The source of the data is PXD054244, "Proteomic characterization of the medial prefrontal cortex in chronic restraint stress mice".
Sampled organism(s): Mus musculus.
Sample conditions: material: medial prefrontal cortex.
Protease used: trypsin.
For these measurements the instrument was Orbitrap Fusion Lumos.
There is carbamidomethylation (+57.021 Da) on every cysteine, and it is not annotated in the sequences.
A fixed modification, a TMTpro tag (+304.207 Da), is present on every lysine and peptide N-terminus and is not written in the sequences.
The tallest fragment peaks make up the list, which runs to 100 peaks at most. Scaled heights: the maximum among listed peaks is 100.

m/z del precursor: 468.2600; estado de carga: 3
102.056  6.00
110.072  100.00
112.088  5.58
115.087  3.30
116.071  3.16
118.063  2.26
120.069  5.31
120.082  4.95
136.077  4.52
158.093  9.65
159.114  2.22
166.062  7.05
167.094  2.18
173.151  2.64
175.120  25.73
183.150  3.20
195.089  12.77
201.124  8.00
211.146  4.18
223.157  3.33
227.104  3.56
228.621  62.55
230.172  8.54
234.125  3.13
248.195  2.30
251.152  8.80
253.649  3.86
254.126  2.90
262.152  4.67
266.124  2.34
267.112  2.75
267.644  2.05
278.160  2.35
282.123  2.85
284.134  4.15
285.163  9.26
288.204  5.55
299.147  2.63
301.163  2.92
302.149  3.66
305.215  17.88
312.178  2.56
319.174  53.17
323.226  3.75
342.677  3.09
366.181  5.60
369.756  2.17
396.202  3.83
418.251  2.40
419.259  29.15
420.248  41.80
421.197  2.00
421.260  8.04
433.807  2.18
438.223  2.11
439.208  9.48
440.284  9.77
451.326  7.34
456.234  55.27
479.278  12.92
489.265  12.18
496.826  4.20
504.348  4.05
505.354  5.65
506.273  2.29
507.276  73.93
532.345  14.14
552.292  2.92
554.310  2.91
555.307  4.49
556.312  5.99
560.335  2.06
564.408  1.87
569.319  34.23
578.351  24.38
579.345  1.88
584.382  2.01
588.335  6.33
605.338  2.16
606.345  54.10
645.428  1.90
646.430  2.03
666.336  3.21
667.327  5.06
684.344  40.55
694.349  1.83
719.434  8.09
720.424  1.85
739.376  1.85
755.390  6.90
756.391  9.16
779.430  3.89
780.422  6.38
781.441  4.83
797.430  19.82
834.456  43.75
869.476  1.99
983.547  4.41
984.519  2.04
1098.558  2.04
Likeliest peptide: DSVLDIHGSR (prob. 99%)
Formula: C53[13C]7H100N16[15N]2O20; Theoretical neutral mass: 1401.7537 Da; Mass error: +3.2 ppm; Matched intensity: 73%; Bond coverage: 9 of 9; Protein: 182 kDa tankyrase-1-binding protein (Tnks1bp1, P58871); Species: Mus musculus; Observed mass: 1401.758 Da
Annotated peaks:
| m/z | ion |
|---|---|
| 175.120 | y1 +R |
| 262.152 | y2 +S |
| 319.174 | y3 +G |
| 456.234 | y4 +H |
| 228.621 | y4^2 |
| 569.319 | y5 +I |
| 285.163 | y5^2 |
| 684.344 | y6 +D |
| 342.677 | y6^2 |
| 797.430 | y7 +L |
| 420.248 | b1 +D |
| 507.276 | b2 +S |
| 606.345 | b3 +V |
| 719.434 | b4 +L |
| 834.456 | b5 +D |
| 158.093 | y1-17 |
| 301.163 | y3-18 |
| 302.149 | y3-17 |
| 438.223 | y4-18 |
| 439.208 | y4-17 |
| 552.292 | y5-17 |
| 666.336 | y6-18 |
| 489.265 | b2-18 |
| 588.335 | b3-18 |
| 479.278 | a2 |
| 578.351 | a3 |
| 167.094 | internal HG-28 |
| 195.089 | internal HG |
| 223.157 | internal IH-28 |
| 251.152 | internal IH |
| 282.123 | internal HGS |
| 366.181 | internal DIH |
| 110.072 | imm H |
| 112.088 | imm R-17 |
| 305.215 | cleaved tag |